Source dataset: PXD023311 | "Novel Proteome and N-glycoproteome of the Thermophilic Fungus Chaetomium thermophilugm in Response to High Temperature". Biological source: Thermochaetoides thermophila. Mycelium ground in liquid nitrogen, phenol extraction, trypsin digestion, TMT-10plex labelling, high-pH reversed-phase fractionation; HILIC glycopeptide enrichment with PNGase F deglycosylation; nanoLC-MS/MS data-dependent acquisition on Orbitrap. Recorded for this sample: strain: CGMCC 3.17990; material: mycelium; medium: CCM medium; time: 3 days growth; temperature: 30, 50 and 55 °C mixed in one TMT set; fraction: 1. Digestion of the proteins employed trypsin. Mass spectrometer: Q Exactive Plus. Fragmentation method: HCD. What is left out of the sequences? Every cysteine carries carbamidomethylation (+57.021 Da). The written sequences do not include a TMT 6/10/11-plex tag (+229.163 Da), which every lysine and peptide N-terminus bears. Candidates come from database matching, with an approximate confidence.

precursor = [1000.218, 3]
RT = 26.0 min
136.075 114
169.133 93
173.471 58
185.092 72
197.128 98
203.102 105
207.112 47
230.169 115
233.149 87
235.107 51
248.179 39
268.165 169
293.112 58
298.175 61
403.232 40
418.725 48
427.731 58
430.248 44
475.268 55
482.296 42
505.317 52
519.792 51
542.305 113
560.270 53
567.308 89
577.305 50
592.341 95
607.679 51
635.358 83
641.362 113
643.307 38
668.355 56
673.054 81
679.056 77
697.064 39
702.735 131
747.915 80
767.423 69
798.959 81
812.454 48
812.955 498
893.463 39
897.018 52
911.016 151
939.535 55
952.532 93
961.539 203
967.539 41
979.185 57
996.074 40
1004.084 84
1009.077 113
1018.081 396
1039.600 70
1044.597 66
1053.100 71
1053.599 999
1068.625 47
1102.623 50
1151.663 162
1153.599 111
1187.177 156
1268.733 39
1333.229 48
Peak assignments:
- y2 +TI, 233.149
- y8, 893.463
- b2 +EA, 430.248
- b3 +H, 567.308
- b4 +T, 668.355
- b5 +V, 767.423
- b6 2+ +S, 427.731
- b7 +I, 967.539
- b8 2+ +A, 519.792
- b9 +D, 1153.599
- b9 2+, 577.305
- b11 2+ +NK, 812.955
- b13 2+ +PV, 911.016
- b14 2+ +T, 961.539
- b15 2+ +L, 1018.081
- b16 2+ +A, 1053.599
- b18 2+ +PV, 1151.663
- b19 2+ +A, 1187.177
- b21 2+ +YE, 1333.229
- b6-H2O 2+, 418.725
- b7-H2O 2+, 475.268
- b14-H2O 2+, 952.532
- b15-H2O 2+, 1009.077
- b16-H2O 2+, 1044.597
- internal PV-CO, 169.133
- internal TT-H2O, 185.092
- internal PV, 197.128
- internal TT, 203.102
- internal AY-CO, 207.112
- internal AY, 235.107
- internal APV, 268.165
- internal YE, 293.112
- internal PVT, 298.175
- internal PVTLA, 482.296
- internal PVAYE, 560.270
- immonium Y, 136.075
- intact tag, 230.169
Likeliest peptide: EAHTVSIADNKPVTLAPVAYETTI, near certain, 99%
Mods: only the fixed ones
Molecular formula: C129[13C]8H222N30[15N]2O42
Calculated mass: 2997.6428 Da
Share of listed intensity explained: 73%
Backbone bonds with an ion: 17 of 23
Protein's organism: Chaetomium thermophilum
Neutral mass: 2997.632 Da
Residues whose order the peaks leave open: E1-A2, N10-K11, P12-V13, P17-V18, Y20-E21, T23-I24